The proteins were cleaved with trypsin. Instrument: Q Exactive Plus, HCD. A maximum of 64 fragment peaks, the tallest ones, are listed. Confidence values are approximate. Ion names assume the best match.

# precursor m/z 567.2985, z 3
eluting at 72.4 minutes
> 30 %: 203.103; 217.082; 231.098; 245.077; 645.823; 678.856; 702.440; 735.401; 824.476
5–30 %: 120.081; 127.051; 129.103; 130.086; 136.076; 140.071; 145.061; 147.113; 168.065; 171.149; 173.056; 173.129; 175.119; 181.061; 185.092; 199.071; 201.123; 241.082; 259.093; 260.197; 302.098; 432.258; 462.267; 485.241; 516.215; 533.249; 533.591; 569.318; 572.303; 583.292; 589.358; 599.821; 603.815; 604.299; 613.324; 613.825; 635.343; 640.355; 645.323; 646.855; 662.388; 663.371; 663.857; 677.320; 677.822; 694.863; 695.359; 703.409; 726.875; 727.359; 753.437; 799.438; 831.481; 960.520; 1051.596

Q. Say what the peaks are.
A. 175.119 (y(1)+ +R); 432.258 (y(4)+ +SLG); 569.318 (y(5)+ +H); 640.355 (y(6)+ +A); 753.437 (y(7)+ +L); 824.476 (y(8)+ +A); 1051.596 (y(10)+ +NL); 599.821 (y(11)++ +M[Oxidation]); 635.343 (y(12)++ +A); 678.856 (y(13)++ +S); 735.401 (y(14)++ +L); 231.098 (b(2)+ +TE); 646.855 (y(13)-CH4SO++); 203.103 (a(2)+)

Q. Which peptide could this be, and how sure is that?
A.
1. TELSAM[Oxidation]NLALAHSLGR | 99%

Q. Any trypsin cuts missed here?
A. None present.

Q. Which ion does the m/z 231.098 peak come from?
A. The ion observed at m/z 231.098 is b(2)+. It represents the first 2 residues (TE), charge 1+.

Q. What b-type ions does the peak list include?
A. b2.